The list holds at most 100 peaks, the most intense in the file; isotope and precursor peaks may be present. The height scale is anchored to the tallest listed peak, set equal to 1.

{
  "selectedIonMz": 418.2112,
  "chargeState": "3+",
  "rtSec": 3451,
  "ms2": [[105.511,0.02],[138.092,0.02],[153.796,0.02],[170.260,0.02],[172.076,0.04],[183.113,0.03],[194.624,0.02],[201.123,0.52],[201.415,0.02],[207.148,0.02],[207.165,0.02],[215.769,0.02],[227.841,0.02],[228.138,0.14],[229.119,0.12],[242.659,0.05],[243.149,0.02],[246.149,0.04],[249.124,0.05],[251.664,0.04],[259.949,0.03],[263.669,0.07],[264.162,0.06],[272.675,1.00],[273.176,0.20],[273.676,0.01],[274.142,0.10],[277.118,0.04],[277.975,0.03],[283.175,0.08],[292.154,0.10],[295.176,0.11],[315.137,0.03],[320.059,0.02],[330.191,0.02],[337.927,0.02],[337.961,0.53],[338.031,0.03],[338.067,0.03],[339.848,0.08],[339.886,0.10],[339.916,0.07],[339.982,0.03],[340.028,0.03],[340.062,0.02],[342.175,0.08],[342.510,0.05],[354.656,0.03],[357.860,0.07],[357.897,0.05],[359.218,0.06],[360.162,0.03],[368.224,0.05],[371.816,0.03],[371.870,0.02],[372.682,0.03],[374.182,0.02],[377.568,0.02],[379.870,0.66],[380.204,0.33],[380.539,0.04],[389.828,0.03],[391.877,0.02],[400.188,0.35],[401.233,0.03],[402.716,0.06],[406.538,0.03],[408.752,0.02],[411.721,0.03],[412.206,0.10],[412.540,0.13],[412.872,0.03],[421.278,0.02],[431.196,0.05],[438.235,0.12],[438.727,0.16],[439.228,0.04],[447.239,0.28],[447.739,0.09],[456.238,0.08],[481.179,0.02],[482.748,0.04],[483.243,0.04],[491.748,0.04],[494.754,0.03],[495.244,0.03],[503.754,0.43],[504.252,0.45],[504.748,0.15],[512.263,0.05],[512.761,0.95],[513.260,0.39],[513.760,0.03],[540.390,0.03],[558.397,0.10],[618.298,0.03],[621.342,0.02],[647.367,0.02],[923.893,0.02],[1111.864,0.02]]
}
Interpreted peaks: y3(2+) = 194.624, y4(2+) = 272.675, y5(2+) = 330.191, y6(2+) = 411.721, y7(2+) = 447.239, y8(2+) = 512.761, y8(3+) = 342.175, y9(3+) = 379.870, b2 = 229.119, b3 = 360.162, b4 = 431.196, y4-17(2+) = 264.162, y6-18(2+) = 402.716, y7-18(2+) = 438.235, y7-17(2+) = 438.727, y8-18(2+) = 503.754, y8-17(2+) = 504.252, a2 = 201.123, precursor-18(3+) = 412.206, precursor-17(3+) = 412.540, int. MAYD = 481.179, y4(2+) M+1 = 273.176, y4(2+) M+2 = 273.676, y8(3+) M+1 = 342.510, y9(3+) M+1 = 380.204, y9(3+) M+2 = 380.539, precursor-17(3+) M+1 = 412.872, y7-17(2+) M+1 = 439.228, y7(2+) M+1 = 447.739, y8(2+) M+1 = 513.260, y8(2+) M+2 = 513.760
Peptide candidates:
* DLMAYDRRGR [99%]
Modifications: none
Chemical formula: C51H85N19O16S
Calculated mass: 1251.6142 Da
Matched intensity: 64%
Backbone bonds with an ion: 7 of 9
From protein: Heterogeneous nuclear ribonucleoprotein K (HNRNPK, P61978)
Residues: 319-328
Order not fixed by the main ion series: R8-R10

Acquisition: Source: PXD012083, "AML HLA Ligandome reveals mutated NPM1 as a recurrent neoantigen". The biological material was derived from Homo sapiens. Recorded for this sample: material: peripheral blood mononuclear cells; clinical group: acute myeloid leukemia; extract: HLA-bound peptides (immunoprecipitation). No protease step here; the peptides were measured undigested. Fragmentation by CID.